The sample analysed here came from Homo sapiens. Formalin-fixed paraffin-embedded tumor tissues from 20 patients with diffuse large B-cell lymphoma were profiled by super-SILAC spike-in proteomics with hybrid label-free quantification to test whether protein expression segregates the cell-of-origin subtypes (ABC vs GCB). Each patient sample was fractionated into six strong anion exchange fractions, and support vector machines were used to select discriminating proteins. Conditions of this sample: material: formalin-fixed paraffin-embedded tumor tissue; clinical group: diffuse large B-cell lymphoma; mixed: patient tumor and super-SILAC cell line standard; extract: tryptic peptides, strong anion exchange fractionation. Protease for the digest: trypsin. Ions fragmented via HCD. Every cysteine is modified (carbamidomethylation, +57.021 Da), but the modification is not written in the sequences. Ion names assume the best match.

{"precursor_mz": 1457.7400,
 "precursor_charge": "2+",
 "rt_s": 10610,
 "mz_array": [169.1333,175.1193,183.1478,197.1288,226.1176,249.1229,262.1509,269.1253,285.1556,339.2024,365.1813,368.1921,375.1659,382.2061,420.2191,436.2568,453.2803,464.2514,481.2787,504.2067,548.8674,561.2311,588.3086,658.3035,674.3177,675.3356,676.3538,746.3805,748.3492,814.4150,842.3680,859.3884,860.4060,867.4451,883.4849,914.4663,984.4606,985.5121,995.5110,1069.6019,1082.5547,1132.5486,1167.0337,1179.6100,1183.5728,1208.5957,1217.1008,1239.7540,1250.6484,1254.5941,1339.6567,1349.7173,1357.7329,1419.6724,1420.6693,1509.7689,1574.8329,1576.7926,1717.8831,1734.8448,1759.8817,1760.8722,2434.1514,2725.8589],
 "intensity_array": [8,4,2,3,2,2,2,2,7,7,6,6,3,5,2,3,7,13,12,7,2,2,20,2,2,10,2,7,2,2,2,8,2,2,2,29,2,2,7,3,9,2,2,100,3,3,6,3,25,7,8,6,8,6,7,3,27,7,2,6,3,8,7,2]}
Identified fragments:
175.1193: y1
262.1509: y2
420.2191: y4
588.3086: y6
675.3356: y7
746.3805: y8
914.4663: y10
985.5121: y11
1082.5547: y12
1179.6100: y13
1250.6484: y14
1349.7173: y15
1574.8329: y17
1759.8817: y19
1217.1008: y25(2+)
285.1556: b3
382.2061: b4
481.2787: b5
984.4606: b9
1339.6567: b13
658.3035: y7-17
1208.5957: y25-17(2+)
365.1813: b4-17
464.2514: b5-17
1419.6724: b14-17
1717.8831: b17-17
453.2803: a5
169.1333: int. PV-28
197.1288: int. PV
226.1176: int. QP
269.1253: int. GNP
368.1921: int. GNPV
375.1659: int. PYN
504.2067: int. PYNE
561.2311: int. PYNEG
674.3177: int. PYNEGL
1420.6693: b14-17 13C
1760.8722: y19 13C
Likeliest peptide: IGNPVPYNEGLGQPQVAPPAPAASPAASSR picked at isotope +1
How sure: moderate, 70%
Could also be: IGNPVPYNEGLGQ(deam)PQVAPPAPAASPAASSR, very weak, 15%; none of these, very weak, 15%
Taxon: Homo sapiens